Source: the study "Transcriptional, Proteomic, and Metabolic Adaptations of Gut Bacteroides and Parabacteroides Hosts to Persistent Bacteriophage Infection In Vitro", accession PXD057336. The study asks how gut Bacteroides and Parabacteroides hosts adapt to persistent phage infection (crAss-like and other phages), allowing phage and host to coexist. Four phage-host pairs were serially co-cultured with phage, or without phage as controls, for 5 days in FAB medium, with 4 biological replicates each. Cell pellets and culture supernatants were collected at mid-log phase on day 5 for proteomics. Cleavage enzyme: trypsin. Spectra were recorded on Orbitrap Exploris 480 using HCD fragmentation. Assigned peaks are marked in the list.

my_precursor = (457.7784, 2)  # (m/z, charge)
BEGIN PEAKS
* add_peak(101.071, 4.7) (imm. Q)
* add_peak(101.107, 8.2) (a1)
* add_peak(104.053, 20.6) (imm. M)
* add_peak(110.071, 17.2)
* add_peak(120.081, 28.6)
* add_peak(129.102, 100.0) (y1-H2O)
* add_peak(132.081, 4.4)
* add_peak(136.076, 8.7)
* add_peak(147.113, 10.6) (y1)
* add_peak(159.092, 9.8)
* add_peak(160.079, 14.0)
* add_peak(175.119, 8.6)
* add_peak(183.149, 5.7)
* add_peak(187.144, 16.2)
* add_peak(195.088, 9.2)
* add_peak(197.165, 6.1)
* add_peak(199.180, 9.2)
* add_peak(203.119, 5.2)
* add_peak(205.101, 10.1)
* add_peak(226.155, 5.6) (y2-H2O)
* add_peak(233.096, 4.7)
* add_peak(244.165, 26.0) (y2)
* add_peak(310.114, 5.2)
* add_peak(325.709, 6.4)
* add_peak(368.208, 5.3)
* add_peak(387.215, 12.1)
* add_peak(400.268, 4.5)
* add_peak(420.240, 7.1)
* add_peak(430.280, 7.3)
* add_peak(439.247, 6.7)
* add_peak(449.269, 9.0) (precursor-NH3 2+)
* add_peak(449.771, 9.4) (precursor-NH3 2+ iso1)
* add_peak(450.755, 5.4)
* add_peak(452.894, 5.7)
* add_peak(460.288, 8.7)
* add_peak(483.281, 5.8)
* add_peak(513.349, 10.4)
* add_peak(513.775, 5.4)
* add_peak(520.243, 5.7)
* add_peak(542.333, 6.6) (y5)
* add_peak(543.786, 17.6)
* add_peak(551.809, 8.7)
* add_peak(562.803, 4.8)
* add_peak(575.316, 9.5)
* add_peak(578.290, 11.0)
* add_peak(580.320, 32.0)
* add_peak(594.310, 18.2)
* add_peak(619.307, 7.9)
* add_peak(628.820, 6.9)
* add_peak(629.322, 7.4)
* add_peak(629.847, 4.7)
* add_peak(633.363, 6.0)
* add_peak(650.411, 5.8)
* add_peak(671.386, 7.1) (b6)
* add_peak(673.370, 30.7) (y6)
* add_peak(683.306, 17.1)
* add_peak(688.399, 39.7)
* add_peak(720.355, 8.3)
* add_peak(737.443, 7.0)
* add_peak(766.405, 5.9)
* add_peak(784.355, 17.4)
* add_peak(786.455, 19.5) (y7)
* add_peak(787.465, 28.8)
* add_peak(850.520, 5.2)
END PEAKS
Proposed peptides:
1. KLMGLQPK, probability 0.90
2. KLMGIQPK, probability 0.10
Leucine and isoleucine cannot be told apart here.
Elemental formula: C41H75N11O10S
Theoretical neutral mass: 913.5419 Da
Intensity explained: 33%
Precursor neutral mass: 913.542 Da
Stretches of unproven order: G4-Q6
Likely co-fragmented peptide: GGVGHDLSHIRPK, charge 3, m/z 458.25; its peaks: 400.27 (y3), 513.35 (y4), 650.41 (y5), 737.44 (y6), 850.52 (y7)